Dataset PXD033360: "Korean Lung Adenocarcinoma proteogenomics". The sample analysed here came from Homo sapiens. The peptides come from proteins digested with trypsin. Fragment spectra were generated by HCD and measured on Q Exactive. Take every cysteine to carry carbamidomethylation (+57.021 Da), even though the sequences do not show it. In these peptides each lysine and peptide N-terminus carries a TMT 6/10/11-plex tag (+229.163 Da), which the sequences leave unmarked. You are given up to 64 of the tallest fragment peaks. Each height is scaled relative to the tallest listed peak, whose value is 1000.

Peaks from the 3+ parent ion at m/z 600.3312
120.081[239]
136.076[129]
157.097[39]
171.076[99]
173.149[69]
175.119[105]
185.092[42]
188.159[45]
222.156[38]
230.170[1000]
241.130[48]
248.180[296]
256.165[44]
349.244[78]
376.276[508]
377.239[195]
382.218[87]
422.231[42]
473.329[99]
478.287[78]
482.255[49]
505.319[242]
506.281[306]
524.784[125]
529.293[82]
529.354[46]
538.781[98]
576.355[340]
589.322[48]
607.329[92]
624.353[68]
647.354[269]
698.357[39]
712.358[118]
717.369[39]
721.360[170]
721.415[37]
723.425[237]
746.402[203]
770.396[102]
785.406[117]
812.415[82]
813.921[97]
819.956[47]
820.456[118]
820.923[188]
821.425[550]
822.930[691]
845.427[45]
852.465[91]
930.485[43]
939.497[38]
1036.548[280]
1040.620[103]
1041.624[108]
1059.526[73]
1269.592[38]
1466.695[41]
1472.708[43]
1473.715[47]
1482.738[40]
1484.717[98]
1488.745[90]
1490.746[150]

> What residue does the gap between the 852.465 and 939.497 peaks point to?
Observed difference: 87.032. Matching residue: serine (S). Residue mass: 87.032.

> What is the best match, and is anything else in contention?
  FETRPSEFAEK [99%]

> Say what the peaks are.
F immonium (120.081); internal-PS-CO (157.097); internal-PS (185.092); tag ion (230.170); a1 (349.244); y1 (376.276); b1 (377.239); b4^2 (382.218); b5-NH3^2 (422.231); a2 (478.287); y2 (505.319); b2 (506.281); b7^2 (538.781); y3 (576.355); b3-H2O (589.322); b3 (607.329); y9^2 (647.354); b10^2 (712.358); y4 (723.425); b4-NH3 (746.402); y5 (852.465); b6-NH3 (930.485); y6 (939.497); y7 (1036.548); b7-NH3 (1059.526)

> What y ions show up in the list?
y1, y2, y3, y4, y5, y6, y7 and y9.

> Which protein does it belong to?
G protein-regulated inducer of neurite outgrowth 3 (GPRIN3, Q6ZVF9), residues 488 to 498.